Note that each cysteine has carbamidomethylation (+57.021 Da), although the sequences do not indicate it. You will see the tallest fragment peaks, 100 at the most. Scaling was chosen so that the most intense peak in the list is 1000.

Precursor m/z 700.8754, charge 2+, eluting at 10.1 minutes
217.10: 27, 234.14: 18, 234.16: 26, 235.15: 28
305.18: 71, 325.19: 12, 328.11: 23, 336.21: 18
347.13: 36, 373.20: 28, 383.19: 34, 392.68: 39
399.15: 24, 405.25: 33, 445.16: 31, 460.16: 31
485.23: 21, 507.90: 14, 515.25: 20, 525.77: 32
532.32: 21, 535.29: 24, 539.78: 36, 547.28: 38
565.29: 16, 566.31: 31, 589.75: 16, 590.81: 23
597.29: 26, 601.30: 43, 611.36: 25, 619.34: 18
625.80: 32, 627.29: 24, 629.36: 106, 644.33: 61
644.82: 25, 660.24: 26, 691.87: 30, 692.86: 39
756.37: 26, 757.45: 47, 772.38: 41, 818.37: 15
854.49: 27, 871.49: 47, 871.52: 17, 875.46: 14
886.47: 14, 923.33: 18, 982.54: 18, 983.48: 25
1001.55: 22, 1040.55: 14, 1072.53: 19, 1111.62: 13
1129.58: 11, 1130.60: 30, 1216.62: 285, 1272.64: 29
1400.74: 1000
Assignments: 234.14 (y2 +SK) | 305.18 (y3 +A) | 532.32 (y5 +QV) | 629.36 (y6 +P) | 757.45 (y7 +K) | 871.49 (y8 +N) | 1129.58 (y10 +EE) | 565.29 (y10 2+) | 1216.62 (y11 +S) | 644.33 (y12 2+ +A) | 772.38 (b7) | 611.36 (y6-H2O) | 982.54 (y9-H2O) | 383.19 (b4-H2O) | 539.78 (b10-H2O 2+) | 691.87 (precursor-H2O 2+) | 1400.74 (precursor) | 325.19 (int(PQV))
Peptide matches:
#1 LASEENKPQVASK, very strong, 99%
Modifications: none | Elemental formula: C59H101N17O22 | Monoisotopic mass: 1399.7307 Da | Mass error: +4.0 ppm | Matched intensity: 64% | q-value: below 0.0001 | Protein match: Uncharacterized protein (BruAb1_0447, Q57EU1) | Location: 56-68 | Species: Brucella abortus | Precursor neutral mass: 1399.736 Da | Order not shown by the fragments: Q9-V10, S12-K13

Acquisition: Organism(s): Brucella abortus. The study characterises Mpc, a lipid transport complex with homology to the Mla and Pqi systems, in Brucella abortus, looking at its roles in envelope stress tolerance, macrophage survival and outer membrane vesicle lipid composition. This proteomics dataset is a Strep-tag pull-down of MpcA from a strain carrying chromosomal MpcA-StrepTag, used to identify its interaction partners. Proteins were proteolysed with trypsin. Run on timsTOF Pro.